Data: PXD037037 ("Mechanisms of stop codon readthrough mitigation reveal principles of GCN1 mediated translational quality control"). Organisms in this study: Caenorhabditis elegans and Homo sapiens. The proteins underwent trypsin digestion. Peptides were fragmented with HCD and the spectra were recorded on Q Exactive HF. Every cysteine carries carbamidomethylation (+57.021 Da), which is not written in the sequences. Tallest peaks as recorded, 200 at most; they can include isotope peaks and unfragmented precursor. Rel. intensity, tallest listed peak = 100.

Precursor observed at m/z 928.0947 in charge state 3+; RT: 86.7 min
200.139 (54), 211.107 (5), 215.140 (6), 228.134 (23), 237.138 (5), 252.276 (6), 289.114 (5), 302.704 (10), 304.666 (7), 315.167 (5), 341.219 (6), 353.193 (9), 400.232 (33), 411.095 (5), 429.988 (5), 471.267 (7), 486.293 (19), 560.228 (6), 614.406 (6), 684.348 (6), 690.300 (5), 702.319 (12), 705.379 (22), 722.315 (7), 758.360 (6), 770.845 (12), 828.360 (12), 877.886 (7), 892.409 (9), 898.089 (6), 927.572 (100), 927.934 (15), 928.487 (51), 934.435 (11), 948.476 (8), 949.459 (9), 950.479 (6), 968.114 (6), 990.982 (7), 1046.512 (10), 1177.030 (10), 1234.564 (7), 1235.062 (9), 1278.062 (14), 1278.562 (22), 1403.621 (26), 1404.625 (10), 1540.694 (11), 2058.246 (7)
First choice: NLSDEDQLLVDHPQDDNEPHAPGAR [very strong, 99%]
Formula: C115H176N36O45; Monoisotopic mass: 2781.2590 Da; Bonds covered: 14 of 24; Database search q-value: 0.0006; From protein: Protein hsr-9 (hsr-9, Q7JKP6); Position in protein: 714-738; Taxon: Caenorhabditis elegans; Neutral mass: 2781.262 Da
Annotation:
mz,ion
200.139,a2
211.107,b2-NH3
228.134,b2
304.666,y6++
315.167,b3
353.193,y7++
400.232,y4
471.267,y5
702.319,y13++
705.379,y7
770.845,y14++
828.360,y15++
877.886,y16++
934.435,y17++
948.476,y9
990.982,y18++
1046.512,y19-NH3++
1177.030,y21++
1234.564,y22++
1235.062,y22++ iso1
1278.062,y23++
1278.562,y23++ iso1
1403.621,y13
1404.625,y13 iso1
1540.694,y14